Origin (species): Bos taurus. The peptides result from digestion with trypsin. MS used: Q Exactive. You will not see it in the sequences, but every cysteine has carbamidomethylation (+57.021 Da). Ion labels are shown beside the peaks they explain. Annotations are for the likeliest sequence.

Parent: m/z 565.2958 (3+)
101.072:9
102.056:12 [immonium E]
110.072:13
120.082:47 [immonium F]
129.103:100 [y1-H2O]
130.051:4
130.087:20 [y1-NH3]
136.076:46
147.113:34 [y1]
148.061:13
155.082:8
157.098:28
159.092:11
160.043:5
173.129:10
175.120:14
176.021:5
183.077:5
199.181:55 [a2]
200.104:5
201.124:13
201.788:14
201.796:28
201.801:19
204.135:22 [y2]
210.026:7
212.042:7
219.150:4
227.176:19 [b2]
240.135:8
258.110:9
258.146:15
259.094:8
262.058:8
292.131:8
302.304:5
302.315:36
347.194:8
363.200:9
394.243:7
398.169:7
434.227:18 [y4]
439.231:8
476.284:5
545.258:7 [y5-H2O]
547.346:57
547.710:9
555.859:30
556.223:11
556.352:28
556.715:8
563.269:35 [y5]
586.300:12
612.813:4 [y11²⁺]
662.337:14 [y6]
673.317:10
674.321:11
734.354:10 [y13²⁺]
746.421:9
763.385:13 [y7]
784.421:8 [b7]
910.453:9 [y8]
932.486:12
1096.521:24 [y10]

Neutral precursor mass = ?
Computed: 1692.866 Da. Method: (m/z − 1.00728) × 3.

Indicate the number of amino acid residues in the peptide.
Residue count: 15.

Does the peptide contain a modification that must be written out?
No, nothing to report.

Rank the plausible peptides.
LLNEKGEFTVETEGK
Chance of being right: 99%
Competing matches: nothing close

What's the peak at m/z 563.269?
The annotation at m/z 563.269 is y5, which stands for the last 5 residues (ETEGK), charge 1+.

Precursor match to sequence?
Since the calculated m/z is 565.2930, the error works out to +5.0 ppm.